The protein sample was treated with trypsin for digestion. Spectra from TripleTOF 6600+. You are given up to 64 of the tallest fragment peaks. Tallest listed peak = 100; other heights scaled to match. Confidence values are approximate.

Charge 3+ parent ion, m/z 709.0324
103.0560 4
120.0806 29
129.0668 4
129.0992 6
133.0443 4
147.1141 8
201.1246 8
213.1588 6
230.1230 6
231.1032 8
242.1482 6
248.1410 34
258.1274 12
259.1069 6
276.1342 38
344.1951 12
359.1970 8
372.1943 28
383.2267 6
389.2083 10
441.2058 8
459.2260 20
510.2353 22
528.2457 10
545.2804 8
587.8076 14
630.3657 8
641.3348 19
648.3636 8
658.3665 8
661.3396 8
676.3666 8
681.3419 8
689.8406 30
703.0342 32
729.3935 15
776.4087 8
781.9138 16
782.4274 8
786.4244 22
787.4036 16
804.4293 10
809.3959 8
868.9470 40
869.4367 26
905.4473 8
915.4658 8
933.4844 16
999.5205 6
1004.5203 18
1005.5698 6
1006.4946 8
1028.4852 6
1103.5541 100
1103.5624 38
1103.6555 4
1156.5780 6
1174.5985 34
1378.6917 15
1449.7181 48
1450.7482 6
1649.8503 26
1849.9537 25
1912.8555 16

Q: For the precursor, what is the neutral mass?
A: 2124.075 Da [(m/z − 1.00728) × 3].

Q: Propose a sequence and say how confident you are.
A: QFLSSIAGFAPTEEAKETAK, probability 99%

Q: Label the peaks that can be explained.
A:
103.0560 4 n/a
120.0806 29 Imm-F
129.0668 4 internal AG
129.0992 6 n/a
133.0443 4 n/a
147.1141 8 y1+
201.1246 8 y2-NH3+
213.1588 6 n/a
230.1230 6 n/a
231.1032 8 n/a
242.1482 6 internal IAG
248.1410 34 a2+
258.1274 12 b2-H2O+
259.1069 6 b2-NH3+
276.1342 38 b2+
344.1951 12 n/a
359.1970 8 n/a
372.1943 28 b3-NH3+
383.2267 6 n/a
389.2083 10 n/a
441.2058 8 n/a
459.2260 20 b4-NH3+
510.2353 22 n/a
528.2457 10 n/a
545.2804 8 b5-H2O+
587.8076 14 y11++
630.3657 8 n/a
641.3348 19 n/a
648.3636 8 n/a
658.3665 8 b6-H2O+
661.3396 8 y12++
676.3666 8 b6+
681.3419 8 y13-NH3++
689.8406 30 y13++
703.0342 32 parent-H2O+++
729.3935 15 b7-H2O+
776.4087 8 y7+
781.9138 16 y15++
782.4274 8 n/a
786.4244 22 b8-H2O+
787.4036 16 b8-NH3+
804.4293 10 b8+
809.3959 8 n/a
868.9470 40 y17++
869.4367 26 n/a
905.4473 8 y8+
915.4658 8 n/a
933.4844 16 b9-H2O+
999.5205 6 n/a
1004.5203 18 b10-H2O+
1005.5698 6 n/a
1006.4946 8 y9+
1028.4852 6 n/a
1103.5541 100 y10+
1103.5624 38 n/a
1103.6555 4 n/a
1156.5780 6 y11-H2O+
1174.5985 34 y11+
1378.6917 15 y13+
1449.7181 48 y14+
1450.7482 6 n/a
1649.8503 26 y16+
1849.9537 25 y18+
1912.8555 16 n/a

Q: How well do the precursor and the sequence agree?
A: Error in ppm: +0.7 (calculated m/z 709.0319).

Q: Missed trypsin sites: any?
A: 1 missed, following K16.